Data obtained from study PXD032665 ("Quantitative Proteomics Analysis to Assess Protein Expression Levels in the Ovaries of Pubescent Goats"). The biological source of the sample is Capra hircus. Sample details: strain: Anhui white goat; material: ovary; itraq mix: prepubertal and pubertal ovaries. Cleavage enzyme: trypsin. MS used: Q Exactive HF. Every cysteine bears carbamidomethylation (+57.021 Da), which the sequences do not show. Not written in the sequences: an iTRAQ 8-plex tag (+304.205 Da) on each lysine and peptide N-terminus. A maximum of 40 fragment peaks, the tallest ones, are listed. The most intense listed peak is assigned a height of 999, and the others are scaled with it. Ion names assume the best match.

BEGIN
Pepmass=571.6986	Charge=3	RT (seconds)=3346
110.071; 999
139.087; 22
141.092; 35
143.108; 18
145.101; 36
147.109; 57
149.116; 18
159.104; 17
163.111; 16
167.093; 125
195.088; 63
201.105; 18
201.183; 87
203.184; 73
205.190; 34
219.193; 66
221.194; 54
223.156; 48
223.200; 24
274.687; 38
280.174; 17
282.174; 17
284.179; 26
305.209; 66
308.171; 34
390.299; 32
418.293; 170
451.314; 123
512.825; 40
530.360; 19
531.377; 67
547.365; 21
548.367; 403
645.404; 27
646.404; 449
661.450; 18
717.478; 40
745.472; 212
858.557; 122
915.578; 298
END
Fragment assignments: 451.314: y1 +K, 548.367: y2 +P, 274.687: y2(2+), 661.450: y3 +I, 418.293: b1 +I, 531.377: b2 +L, 646.404: b3 +D, 745.472: b4 +V, 858.557: b5 +L, 915.578: b6 +G, 530.360: y2-H2O, 390.299: a1, 717.478: a4, 167.093: int. GH-CO, 195.088: int. GH, 308.171: int. LGH, 110.071: immonium H, 305.209: cleaved tag
First choice: ILDVLGHIPK (prob. 99%)
Elemental formula: C66[13C]14H137N19[15N]2O19 | Theoretical neutral mass: 1712.0810 Da | Intensity explained: 81% | Backbone bonds with an ion: 9 of 9 | Observed mass: 1712.074 Da